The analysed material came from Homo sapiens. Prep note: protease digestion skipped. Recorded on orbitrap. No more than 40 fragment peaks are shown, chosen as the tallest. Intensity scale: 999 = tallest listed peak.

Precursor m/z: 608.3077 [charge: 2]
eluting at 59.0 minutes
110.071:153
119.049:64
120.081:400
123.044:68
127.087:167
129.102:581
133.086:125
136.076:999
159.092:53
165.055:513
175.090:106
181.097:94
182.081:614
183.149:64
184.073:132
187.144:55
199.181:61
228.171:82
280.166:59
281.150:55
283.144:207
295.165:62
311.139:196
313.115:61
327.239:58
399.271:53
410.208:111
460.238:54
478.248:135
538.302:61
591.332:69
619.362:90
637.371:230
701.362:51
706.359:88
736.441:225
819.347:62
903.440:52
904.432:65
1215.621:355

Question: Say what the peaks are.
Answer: 136.076 = imm Y | 182.081 = y1 | 120.081 = imm F | 478.248 = b4 | 175.090 = a2 | 706.359 = b6 | 591.332 = b5 | 904.432 = b8-NH3 | 295.165 = y2 | 460.238 = b4-H2O | 903.440 = b8-H2O

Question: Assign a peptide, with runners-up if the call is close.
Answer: AMKFIDNTLY (99%)

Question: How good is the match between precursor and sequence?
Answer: Referenced to the computed m/z of 608.3075, the error is +0.2 ppm.

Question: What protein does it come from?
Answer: Interleukin-18 (IL18, Q14116), residues 15 to 24.

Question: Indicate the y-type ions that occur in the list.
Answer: y1 and y2.